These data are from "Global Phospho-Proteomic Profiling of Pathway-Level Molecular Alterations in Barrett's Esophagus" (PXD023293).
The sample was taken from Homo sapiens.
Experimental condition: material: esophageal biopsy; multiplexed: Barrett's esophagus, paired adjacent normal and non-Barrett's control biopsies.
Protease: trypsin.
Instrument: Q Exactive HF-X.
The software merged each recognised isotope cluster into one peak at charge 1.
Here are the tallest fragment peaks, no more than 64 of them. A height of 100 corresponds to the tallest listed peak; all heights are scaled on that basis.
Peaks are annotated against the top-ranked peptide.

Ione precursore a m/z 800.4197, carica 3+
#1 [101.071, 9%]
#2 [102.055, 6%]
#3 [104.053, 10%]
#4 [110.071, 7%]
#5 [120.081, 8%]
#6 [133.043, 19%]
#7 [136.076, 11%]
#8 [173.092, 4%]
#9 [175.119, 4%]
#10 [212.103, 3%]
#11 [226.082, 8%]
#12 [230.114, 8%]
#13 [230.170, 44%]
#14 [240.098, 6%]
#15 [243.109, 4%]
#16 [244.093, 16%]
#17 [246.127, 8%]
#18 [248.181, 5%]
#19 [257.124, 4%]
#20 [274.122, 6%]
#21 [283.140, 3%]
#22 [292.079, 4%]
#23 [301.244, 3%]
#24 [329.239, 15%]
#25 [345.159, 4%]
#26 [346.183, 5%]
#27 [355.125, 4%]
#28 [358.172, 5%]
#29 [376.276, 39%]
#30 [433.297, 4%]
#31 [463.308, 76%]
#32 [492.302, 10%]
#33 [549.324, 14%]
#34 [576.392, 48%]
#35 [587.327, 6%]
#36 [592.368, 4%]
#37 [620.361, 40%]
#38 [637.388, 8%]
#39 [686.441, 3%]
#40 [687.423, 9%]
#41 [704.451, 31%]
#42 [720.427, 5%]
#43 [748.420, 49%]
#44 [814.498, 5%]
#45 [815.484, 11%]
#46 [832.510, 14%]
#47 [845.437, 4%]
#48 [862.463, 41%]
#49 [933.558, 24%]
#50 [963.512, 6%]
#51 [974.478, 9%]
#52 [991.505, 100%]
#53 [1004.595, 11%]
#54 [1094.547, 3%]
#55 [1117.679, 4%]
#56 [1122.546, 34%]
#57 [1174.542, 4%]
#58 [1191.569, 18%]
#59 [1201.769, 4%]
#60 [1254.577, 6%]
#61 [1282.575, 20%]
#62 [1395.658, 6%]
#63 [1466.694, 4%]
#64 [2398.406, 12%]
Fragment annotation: 376.276 -> y1 +K[+229.1629] | 463.308 -> y2 +S | 576.392 -> y3 +L | 704.451 -> y4 +Q | 832.510 -> y5 +Q | 933.558 -> y6 +T | 1004.595 -> y7 +A | 1117.679 -> y8 +L | 329.239 -> b1 +[+229.1629]-V | 492.302 -> b2 +Y | 549.324 -> b3 +G | 620.361 -> b4 +A | 748.420 -> b5 +Q | 862.463 -> b6 +N | 991.505 -> b7 +E | 1122.546 -> b8 +M | 1282.575 -> b9 +C[+57.0215] | 1395.658 -> b10 +L | 1466.694 -> b11 +A | 686.441 -> y4-H2O | 687.423 -> y4-NH3 | 814.498 -> y5-H2O | 815.484 -> y5-NH3 | 845.437 -> b6-NH3 | 974.478 -> b7-NH3 | 301.244 -> a1 | 592.368 -> a4 | 720.427 -> a5 | 963.512 -> a7 | 1094.547 -> a8 | 1254.577 -> a9 | 173.092 -> internal-AT | 212.103 -> internal-TQ-H2O | 226.082 -> internal-NE-H2O | 230.114 -> internal-TQ | 243.109 -> internal-QN | 244.093 -> internal-NE | 246.127 -> internal-C[+57.0215]L-CO | 257.124 -> internal-QQ | 274.122 -> internal-C[+57.0215]L | 292.079 -> internal-MC[+57.0215] | 345.159 -> internal-C[+57.0215]LA | 358.172 -> internal-TQQ | 101.071 -> imm Q | 102.055 -> imm E | 104.053 -> imm M | 133.043 -> imm C(cam) | 136.076 -> imm Y | 230.170 -> whole tag
Top hit: [+229.1629]-VYGAQNEMC[+57.0215]LATQQLSK[+229.1629]
Conf.: high, 99%
Molecular formula: C97[13C]8H173N25[15N]2O32S2 | Theoretical neutral mass: 2398.2390 Da | Error: -0.7 ppm | Bonds covered: 16 of 16 | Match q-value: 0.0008 | From protein: DCC-interacting protein 13-beta (APPL2, Q8NEU8)